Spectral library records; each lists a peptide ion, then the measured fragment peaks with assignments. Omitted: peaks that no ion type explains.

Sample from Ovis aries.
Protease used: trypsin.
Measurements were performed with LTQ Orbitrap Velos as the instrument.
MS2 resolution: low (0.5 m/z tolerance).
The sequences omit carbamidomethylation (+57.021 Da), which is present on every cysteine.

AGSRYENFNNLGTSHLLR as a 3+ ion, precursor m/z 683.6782
288.26 [9] y2+,
401.32 [11] y3+,
535.22 [4] b5+,
538.30 [17] y4+,
577.48 [10] b10++,
607.45 [6] y5-H2O+,
625.44 [17] y5+,
626.48 [7] y5+ isotope,
633.96 [10] b11++,
726.57 [23] y6+,
727.50 [3] y6+ isotope,
760.41 [3] b7-H2O+,
765.65 [13] y7-H2O+,
778.40 [10] b7+,
779.49 [5] b7+ isotope,
783.55 [100] y7+,
784.54 [23] y7+ isotope,
896.76 [15] y8+,
897.67 [8] y8+ isotope,
925.58 [10] b8+,
926.55 [6] b8+ isotope,
1010.82 [8] y9+,
1011.83 [4] y9+ isotope,
1039.64 [11] b9+,
1153.61 [10] b10+,
1154.69 [4] b10+ isotope
P(correct): 99%

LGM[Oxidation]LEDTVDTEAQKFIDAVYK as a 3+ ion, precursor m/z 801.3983
310.26 [18] y2+,
318.25 [40] b3+,
413.32 [6] b4-H2O+,
431.34 [15] b4+,
480.38 [42] y4+,
481.39 [10] y4+ isotope,
532.37 [7] a5+,
675.47 [13] b6+,
676.53 [7] b6+ isotope,
706.95 [16] y12++,
745.17 [12] y19+++,
774.49 [6] b14++,
855.65 [32] y7+,
856.72 [14] y7+ isotope,
864.79 [30] y15++,
875.45 [9] b8+,
922.28 [71] y16++,
961.95 [7] b17++,
983.73 [12] y8+,
986.94 [100] y17++,
1043.48 [89] y18++,
1111.77 [8] y9+
P(correct): 99%

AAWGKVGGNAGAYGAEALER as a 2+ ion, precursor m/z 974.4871
386.11 [14] b4+,
417.27 [6] y3+,
488.31 [11] y4+,
595.39 [17] b6-H2O+,
613.38 [25] b6+,
614.47 [10] b6+ isotope,
617.31 [10] y5+,
745.57 [32] y7+,
746.51 [7] y7+ isotope,
903.74 [12] y18++,
908.47 [30] y8+,
909.60 [10] y8+ isotope,
912.57 [21] b10+,
913.55 [7] b10+ isotope,
1036.55 [46] y10+,
1037.64 [24] y10+ isotope,
1040.58 [7] b12+,
1107.64 [26] y11+,
1108.66 [14] y11+ isotope,
1278.75 [21] y13+,
1279.74 [14] y13+ isotope,
1335.75 [100] y14+,
1336.72 [74] y14+ isotope,
1434.83 [57] y15+,
1435.85 [32] y15+ isotope
P(correct): 99%

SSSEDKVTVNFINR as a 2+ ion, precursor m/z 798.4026
244.12 [6] b3-H2O+,
391.23 [4] b4+,
402.38 [4] y3+,
488.18 [7] b5-H2O+,
506.29 [7] b5+,
549.40 [18] y4+,
616.38 [5] b6-H2O+,
634.43 [4] b6+,
663.39 [41] y5+,
664.51 [10] y5+ isotope,
715.39 [15] b7-H2O+,
733.44 [35] b7+,
734.56 [10] b7+ isotope,
762.48 [20] y6+,
763.48 [7] y6+ isotope,
834.54 [7] b8+,
846.54 [9] y7-NH3+,
863.56 [100] y7+,
864.66 [27] y7+ isotope,
915.58 [4] b9-H2O+,
933.60 [14] b9+,
945.66 [3] y8-NH3+,
962.63 [76] y8+,
963.69 [22] y8+ isotope,
1090.76 [8] y9+,
1091.86 [5] y9+ isotope,
1205.89 [8] y10+
P(correct): 99%

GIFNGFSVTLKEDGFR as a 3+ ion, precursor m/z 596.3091
175.16 [4] y1+,
376.29 [10] y6++,
432.43 [7] b4+,
472.28 [8] b5-NH3+,
483.40 [12] y8++,
489.42 [8] b5+,
494.36 [11] y4+,
623.46 [7] y5+,
678.64 [28] y12++,
735.73 [36] y13++,
809.20 [100] y14++
P(correct): 99%

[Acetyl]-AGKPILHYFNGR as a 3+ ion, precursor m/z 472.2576
136.09 [4] immonium Y,
175.16 [5] y1+,
346.20 [14] y3+,
380.35 [17] b7++,
397.32 [20] y6++,
476.29 [6] y4-NH3+,
493.27 [71] y4+,
494.28 [15] y4+ isotope,
509.36 [29] b5+,
559.01 [79] y9++,
622.39 [48] b6+,
623.52 [15] b6+ isotope,
639.42 [10] y5-NH3+,
651.61 [13] y11++,
656.39 [100] y5+,
657.41 [26] y5+ isotope,
759.62 [10] b7+,
793.44 [18] y6+,
794.53 [5] y6+ isotope,
906.56 [5] y7+
P(correct): 99%